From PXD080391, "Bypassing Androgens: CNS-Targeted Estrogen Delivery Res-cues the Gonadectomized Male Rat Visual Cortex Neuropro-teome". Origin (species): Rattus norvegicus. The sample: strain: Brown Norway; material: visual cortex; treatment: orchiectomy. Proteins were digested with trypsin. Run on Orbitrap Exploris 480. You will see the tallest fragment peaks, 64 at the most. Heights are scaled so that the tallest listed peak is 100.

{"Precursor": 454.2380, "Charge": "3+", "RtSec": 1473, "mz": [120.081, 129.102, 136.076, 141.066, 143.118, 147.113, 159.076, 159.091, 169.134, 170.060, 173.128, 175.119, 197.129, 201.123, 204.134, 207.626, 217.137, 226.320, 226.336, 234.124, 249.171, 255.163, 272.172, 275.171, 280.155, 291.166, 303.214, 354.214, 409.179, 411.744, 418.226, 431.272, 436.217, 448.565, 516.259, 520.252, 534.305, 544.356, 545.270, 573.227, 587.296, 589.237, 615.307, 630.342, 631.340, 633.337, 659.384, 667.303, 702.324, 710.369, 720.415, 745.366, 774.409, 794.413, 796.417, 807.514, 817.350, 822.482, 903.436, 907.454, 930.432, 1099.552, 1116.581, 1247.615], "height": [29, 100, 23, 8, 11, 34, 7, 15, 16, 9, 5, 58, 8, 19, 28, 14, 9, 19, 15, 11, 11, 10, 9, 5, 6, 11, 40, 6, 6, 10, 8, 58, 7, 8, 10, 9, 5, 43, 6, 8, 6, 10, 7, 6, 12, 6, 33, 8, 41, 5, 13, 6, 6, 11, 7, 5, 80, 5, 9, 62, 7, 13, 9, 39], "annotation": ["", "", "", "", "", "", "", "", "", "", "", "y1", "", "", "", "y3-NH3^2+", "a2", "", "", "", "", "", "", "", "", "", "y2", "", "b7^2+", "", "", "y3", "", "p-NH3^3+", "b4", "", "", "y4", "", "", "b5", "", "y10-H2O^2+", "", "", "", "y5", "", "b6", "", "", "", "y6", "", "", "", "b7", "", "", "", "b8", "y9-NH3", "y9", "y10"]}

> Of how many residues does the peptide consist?
Number of residues: 11.

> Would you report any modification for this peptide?
No.

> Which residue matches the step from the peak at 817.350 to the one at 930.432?
Observed difference: 113.082. Matching residue: leucine or isoleucine (L/I). Residue mass: 113.084.

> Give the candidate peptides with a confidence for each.
LMRDADDLQKR
Match confidence: very strong

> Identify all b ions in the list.
b4, b5, b6, b7 and b8.

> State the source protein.
Apolipoprotein E (Apoe, P02650), residues 158 to 168; it is shared, with other genes numbering 1.

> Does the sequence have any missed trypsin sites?
After R3 and K10; 2 in total.

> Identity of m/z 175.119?
The peak at m/z 175.119 comes from y1, that is, the last residue (R), charge 1+.